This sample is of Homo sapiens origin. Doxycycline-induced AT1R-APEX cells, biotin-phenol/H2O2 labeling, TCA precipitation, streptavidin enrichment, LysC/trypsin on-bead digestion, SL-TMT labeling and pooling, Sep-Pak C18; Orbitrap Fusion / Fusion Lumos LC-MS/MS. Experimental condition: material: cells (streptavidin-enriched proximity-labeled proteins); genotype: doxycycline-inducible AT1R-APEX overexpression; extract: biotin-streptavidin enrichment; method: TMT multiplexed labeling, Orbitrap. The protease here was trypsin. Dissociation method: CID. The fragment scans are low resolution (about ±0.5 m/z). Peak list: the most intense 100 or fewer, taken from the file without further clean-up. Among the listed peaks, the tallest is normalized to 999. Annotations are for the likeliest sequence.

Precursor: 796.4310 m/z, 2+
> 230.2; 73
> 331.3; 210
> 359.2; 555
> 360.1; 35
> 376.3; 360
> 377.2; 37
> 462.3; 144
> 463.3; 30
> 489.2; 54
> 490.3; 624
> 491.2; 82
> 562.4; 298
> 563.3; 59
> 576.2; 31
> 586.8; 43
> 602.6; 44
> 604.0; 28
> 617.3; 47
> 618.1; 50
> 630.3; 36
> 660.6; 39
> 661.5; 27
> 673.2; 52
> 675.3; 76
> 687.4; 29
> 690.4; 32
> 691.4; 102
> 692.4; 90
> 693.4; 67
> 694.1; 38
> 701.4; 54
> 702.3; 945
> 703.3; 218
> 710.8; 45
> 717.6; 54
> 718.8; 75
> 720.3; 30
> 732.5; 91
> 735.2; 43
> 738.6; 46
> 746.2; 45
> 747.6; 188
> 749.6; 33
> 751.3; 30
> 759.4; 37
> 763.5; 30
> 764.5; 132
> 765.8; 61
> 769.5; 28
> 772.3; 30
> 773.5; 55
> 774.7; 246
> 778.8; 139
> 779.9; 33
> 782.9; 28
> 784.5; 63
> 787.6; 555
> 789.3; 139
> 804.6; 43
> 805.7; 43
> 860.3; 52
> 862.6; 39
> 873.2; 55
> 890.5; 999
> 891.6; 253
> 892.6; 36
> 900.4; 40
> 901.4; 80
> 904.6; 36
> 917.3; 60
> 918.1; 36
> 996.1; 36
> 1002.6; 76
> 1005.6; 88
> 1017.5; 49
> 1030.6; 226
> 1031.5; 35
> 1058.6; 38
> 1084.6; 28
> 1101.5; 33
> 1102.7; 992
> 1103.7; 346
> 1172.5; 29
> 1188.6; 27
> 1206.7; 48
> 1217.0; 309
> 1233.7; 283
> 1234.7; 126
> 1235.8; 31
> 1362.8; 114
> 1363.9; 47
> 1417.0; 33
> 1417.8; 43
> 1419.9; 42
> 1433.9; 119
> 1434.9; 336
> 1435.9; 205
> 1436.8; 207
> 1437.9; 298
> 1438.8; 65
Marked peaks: 376.3 is y1 +K(+229.16) | 562.4 is y2 +W | 732.5 is y4 +GL | 789.3 is y5 +G | 890.5 is y6 +T | 1005.6 is y7 +D | 1102.7 is y8 +P | 1233.7 is y9 +M | 617.3 is y9^2+ | 359.2 is b1 +(+229.16)-E | 490.3 is b2 +M | 702.3 is b4 +PD | 1030.6 is b8 | 1084.6 is y8-H2O | 331.3 is a1 | 462.3 is a2 | 1188.6 is a9 | 787.6 is p-H2O^2+ | 360.1 is b1 13C | 377.2 is y1 13C | 491.2 is b2 13C | 563.3 is y2 13C | 703.3 is b4 13C | 891.6 is y6 13C | 1031.5 is b8 13C | 1103.7 is y8 13C | 1234.7 is y9 13C
Best candidate: (+229.16)-EMPDTGGLWK(+229.16)
Certainty: very strong, 99%
Modifications: a TMT 6/10/11-plex tag on the N-terminus and a TMT 6/10/11-plex tag on K10
Calculated mass: 1590.8482 Da
Mass error: -0.4 ppm
Backbone bonds with an ion: 8 of 9
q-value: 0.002
Source protein: Uncharacterized protein KIAA1671 (KIAA1671, Q9BY89)
Protein's organism: Homo sapiens
Measured neutral mass: 1590.847 Da
Stretches of unproven order: G7-L8